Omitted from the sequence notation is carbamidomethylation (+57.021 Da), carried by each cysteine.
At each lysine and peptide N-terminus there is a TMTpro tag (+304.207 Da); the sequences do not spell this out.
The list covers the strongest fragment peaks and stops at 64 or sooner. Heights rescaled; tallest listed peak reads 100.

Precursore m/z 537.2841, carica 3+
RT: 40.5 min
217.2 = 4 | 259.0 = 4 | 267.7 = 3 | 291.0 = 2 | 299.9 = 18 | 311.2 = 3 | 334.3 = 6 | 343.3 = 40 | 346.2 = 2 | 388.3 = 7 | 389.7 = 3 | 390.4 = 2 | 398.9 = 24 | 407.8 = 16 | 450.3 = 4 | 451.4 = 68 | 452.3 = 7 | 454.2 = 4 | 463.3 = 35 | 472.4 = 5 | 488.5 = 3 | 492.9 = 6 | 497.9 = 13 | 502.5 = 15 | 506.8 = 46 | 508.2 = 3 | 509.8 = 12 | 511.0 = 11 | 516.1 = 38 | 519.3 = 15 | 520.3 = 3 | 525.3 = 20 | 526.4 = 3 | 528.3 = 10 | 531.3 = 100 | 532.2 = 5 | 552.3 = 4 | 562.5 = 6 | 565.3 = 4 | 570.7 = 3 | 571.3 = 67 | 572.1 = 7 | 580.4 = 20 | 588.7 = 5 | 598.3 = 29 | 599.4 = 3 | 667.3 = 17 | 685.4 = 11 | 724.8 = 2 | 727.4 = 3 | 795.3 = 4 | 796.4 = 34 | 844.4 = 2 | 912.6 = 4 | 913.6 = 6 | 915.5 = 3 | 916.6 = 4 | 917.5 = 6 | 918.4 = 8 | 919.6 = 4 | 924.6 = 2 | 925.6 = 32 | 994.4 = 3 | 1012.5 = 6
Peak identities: 451.4 y(1) | 598.3 y(2) | 299.9 y(2)++ | 685.4 y(3) | 343.3 y(3)++ | 407.8 y(4)++ | 472.4 y(5)++ | 796.4 b(5) | 925.6 b(6) | 1012.5 b(7) | 506.8 b(7)++ | 497.9 b(7)-H2O++ | 571.3 b(8)-H2O++ | 398.9 b(5)++ or y(4)-H2O++ | 463.3 b(2) or b(6)++ | 580.4 y(2)-H2O or b(8)++ | 667.3 b(4) or y(3)-H2O | 531.3 precursor-H2O+++ | 452.3 y(1) isotope | 599.4 y(2) isotope
Peptide candidates: {"ASGFEESM[Oxidation]K": "99%"}
PTMs: oxidation on M8
Precursor error: -0.6 ppm
Bonds covered: 5 of 8
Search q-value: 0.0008
Precursor neutral mass: 1608.830 Da
Residues the ladder does not order: A1-F4

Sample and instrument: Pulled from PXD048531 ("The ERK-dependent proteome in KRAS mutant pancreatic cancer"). Source organism: Homo sapiens. Cleaved with trypsin. Spectra from Orbitrap Fusion Lumos, fragmentation method CID. Expect fragment mass errors of up to 0.5 m/z.